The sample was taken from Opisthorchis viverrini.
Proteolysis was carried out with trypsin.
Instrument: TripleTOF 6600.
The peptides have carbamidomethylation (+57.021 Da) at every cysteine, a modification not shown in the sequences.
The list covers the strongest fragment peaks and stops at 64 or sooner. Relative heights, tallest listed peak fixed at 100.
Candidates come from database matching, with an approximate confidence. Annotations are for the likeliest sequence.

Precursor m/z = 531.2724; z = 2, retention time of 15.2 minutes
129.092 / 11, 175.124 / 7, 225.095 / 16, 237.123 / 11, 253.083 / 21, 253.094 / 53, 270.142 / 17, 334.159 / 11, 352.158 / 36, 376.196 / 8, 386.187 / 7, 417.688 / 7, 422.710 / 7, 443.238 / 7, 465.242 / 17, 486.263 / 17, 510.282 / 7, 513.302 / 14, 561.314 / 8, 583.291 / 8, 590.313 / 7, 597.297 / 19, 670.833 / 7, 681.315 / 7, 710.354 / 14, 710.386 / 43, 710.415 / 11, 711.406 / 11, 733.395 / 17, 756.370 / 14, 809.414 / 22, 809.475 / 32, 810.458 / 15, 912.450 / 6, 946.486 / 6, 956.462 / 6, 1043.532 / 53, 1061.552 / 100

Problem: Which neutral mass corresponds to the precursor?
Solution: The calculation (m/z − 1.00728) × 2 returns 1060.530 Da.

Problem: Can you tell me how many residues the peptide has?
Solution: It contains 9 residues.

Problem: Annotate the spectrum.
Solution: 1061.55 = prec, 253.09 = b2, 710.39 = y6, 352.16 = b3, 809.48 = y7, 597.30 = y5, 465.24 = b4, 225.10 = a2, 334.16 = b3-18, 175.12 = y1, 510.28 = y4, 946.49 = y8

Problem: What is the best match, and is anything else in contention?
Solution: DHVLSTYAR
Certainty: 0.99
Also possible: nothing close

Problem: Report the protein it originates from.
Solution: Prominin (T265_05281, A0A074ZPJ9), residues 53 to 61 (shared; other genes: 1).

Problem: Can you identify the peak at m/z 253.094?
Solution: m/z 253.094 corresponds to b2, i.e. the first 2 residues (DH), charge 1+.